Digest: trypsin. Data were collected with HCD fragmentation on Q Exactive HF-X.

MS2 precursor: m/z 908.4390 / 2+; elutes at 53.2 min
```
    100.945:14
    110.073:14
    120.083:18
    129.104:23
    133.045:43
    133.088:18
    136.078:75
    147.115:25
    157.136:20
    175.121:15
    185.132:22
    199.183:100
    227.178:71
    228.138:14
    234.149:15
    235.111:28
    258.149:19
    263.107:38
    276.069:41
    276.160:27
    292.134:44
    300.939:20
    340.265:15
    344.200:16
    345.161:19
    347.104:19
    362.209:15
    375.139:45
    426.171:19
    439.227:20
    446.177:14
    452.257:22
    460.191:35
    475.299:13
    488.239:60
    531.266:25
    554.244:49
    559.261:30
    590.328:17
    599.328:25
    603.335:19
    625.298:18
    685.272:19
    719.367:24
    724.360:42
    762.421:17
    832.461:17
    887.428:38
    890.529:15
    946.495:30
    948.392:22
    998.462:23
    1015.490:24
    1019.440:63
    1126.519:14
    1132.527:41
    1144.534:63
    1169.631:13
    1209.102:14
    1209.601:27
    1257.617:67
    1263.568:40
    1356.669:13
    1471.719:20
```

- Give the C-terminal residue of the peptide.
  The residue is lysine (K).

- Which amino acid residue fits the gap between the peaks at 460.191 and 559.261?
  Measured gap 99.070 versus residue mass 99.068: a match to valine (V).

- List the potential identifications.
  LAC(cam)DVLEQYGIDYEK, 99%

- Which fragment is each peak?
  y(1)-H2O 129.104 | immonium C(cam) 133.045 | immonium Y 136.078 | y(1) 147.115 | a(2) 157.136 | b(2) 185.132 | y(2)-H2O 258.149 | y(2) 276.160 | b(3) 345.161 | int C(cam)DV 375.139 | y(3) 439.227 | int AC(cam)DV 446.177 | b(4) 460.191 | a(5) 531.266 | b(5) 559.261 | y(6) 724.360 | y(7) 887.428 | y(8)-NH3 998.462 | y(8) 1015.490 | y(9)-H2O 1126.519 | b(10)-NH3 1132.527 | y(9) 1144.534 | y(10) 1257.617 | y(12) 1471.719

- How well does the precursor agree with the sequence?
  Theory gives m/z 908.4271; the error is then +13.1 ppm.

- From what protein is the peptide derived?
  N5-carboxyaminoimidazole ribonucleotide mutase (purE, A0A1D2M095, Brochothrix thermosphacta), residues 20 to 34.

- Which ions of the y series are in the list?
  y1, y2, y3, y6, y7, y8, y9, y10 and y12.